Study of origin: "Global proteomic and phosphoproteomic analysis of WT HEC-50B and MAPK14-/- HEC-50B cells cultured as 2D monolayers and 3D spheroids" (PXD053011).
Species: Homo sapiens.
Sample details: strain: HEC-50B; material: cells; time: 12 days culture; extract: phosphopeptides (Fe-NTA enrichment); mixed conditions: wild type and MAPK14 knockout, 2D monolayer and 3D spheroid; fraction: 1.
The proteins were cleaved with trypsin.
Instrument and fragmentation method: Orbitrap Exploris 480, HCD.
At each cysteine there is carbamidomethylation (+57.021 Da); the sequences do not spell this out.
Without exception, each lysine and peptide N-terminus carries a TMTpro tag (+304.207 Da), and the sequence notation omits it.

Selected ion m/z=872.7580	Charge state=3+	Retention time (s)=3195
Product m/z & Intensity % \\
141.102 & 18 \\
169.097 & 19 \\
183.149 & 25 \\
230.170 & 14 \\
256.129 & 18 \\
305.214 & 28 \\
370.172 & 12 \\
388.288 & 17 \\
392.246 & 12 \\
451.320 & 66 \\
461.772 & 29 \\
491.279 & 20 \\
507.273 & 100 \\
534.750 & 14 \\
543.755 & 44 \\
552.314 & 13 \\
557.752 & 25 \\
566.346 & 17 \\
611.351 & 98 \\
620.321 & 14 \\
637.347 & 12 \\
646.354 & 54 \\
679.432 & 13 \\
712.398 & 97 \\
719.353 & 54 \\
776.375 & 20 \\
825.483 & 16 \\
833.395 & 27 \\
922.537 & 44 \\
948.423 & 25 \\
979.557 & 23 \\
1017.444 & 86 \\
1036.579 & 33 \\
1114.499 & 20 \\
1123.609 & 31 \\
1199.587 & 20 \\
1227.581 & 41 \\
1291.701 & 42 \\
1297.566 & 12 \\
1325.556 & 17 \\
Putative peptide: SDPDGGDS(ph)PLPASGGPLTCK (99%)
Molecular formula: C95[13C]14H177N24[15N]4O41PS; Precursor mass error: +3.3 ppm; Backbone bonds with an ion: 15 of 19; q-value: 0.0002; From protein: Zinc finger protein 687 (ZNF687, Q8N1G0); Location: 1184-1203; Neutral mass: 2615.252 Da
Explained peaks: 141.102 int PA-28, 169.097 int PA, 256.129 int PAS, 305.214 whole tag, 370.172 int PASGG, 392.246 b1, 451.320 y1, 461.772 y5(2+), 507.273 b2, 611.351 y2, 637.347 y10-18(2+), 646.354 y10(2+), 712.398 y3, 719.353 b4, 776.375 b5, 825.483 y4, 833.395 b6, 922.537 y5, 948.423 b7, 979.557 y6, 1017.444 b8-98, 1036.579 y7, 1114.499 b9-98, 1123.609 y8, 1227.581 b10-98, 1291.701 y10, 1297.566 a10, 1325.556 b10